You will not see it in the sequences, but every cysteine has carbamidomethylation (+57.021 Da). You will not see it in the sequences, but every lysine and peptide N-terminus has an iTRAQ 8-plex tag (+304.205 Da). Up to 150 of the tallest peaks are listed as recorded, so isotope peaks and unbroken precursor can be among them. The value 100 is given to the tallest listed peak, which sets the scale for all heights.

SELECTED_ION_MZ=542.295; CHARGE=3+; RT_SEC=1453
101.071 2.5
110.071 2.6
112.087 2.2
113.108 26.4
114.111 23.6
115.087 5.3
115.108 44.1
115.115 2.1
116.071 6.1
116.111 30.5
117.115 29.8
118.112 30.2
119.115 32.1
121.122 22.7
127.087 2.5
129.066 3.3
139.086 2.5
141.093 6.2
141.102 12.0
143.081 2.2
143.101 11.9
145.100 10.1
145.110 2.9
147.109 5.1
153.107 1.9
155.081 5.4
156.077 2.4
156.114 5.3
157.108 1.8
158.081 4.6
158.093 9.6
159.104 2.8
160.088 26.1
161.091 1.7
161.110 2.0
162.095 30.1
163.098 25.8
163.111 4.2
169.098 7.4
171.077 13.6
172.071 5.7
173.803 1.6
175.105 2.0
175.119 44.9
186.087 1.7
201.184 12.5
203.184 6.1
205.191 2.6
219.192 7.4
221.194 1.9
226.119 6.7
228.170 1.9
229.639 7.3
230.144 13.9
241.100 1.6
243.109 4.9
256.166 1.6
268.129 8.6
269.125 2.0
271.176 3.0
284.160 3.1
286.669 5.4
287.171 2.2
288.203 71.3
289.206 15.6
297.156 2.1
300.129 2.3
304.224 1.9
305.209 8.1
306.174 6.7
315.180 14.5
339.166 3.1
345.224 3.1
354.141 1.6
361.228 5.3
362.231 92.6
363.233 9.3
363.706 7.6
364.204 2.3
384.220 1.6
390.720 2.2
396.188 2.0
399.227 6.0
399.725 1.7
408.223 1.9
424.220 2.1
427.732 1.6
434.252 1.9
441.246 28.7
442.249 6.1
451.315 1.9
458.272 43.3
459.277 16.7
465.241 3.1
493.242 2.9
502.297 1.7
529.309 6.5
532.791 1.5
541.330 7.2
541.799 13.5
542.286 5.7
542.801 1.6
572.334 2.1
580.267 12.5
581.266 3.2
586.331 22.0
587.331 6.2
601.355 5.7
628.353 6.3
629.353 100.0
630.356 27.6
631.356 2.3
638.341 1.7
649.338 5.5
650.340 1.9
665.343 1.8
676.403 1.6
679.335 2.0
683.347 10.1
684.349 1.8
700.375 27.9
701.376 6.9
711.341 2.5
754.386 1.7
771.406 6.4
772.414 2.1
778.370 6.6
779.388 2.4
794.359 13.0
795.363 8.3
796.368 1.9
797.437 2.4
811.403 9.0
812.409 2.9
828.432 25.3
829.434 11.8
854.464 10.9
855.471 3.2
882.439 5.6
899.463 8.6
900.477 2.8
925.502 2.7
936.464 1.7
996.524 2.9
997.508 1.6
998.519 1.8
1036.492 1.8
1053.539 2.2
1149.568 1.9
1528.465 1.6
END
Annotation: y1 (175.119), y2 (288.203), y3 (345.224), y4 (458.272), y4++ (229.639), y5 (529.309), y6 (586.331), y7 (700.375), y8 (771.406), y9 (828.432), y10 (899.463), y11 (996.524), y12 (1053.539), b1 (362.231), b3 (572.334), b4 (629.353), b6 (797.437), b7 (854.464), b8 (925.502), y1-H2O (157.108), y1-NH3 (158.093), y2-NH3 (271.176), y4-NH3 (441.246), y7-NH3 (683.347), y8-NH3 (754.386), y9-NH3 (811.403), y10-NH3 (882.439), y13-NH3 (1149.568), int(AG-CO) (101.071), int(GP-CO) (127.087), int(AG) (129.066), int(PA-CO) (141.102), int(P[Oxidation]G-CO) (143.081), int(GP) (155.081), int(PA) (169.098), int(P[Oxidation]G) (171.077), int(NG) (172.071), int(AN) (186.087), int(GPA) (226.119), int(GAN) (243.109), int(PP[Oxidation]G) (268.129), int(P[Oxidation]GL) (284.160), int(PAGA) (297.156), int(GANG) (300.129), int(P[Oxidation]GPA) (339.166), int(P[Oxidation]GPAG) (396.188), int(PP[Oxidation]GPAG) (493.242), imm(R-NH3) (112.087), reporter ion (113.108), reporter ion (114.111), reporter ion (115.108), reporter ion (115.115), reporter ion (116.111), reporter ion (117.115), reporter ion (118.112), reporter ion (119.115), reporter ion (121.122), y2 13C (289.206), b1 13C (363.233), y4-NH3 13C (442.249), y4 13C (459.277), y6 13C (587.331), b4 13C (630.356), b4 13C2 (631.356), y7-NH3 13C (684.349), y7 13C (701.376), y8 13C (772.414), y9-NH3 13C (812.409), y9 13C (829.434), b7 13C (855.471)
Peptide matches: {"GPP[Oxidation]GPAGANGAP[Oxidation]GLR": "75%", "anything else": "25%"}
Neutral mass: 1623.863 Da

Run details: Sample from Homo sapiens. Recorded for this sample: material: uterosacral ligament connective tissue. Proteins were digested with trypsin. Measured on Q Exactive.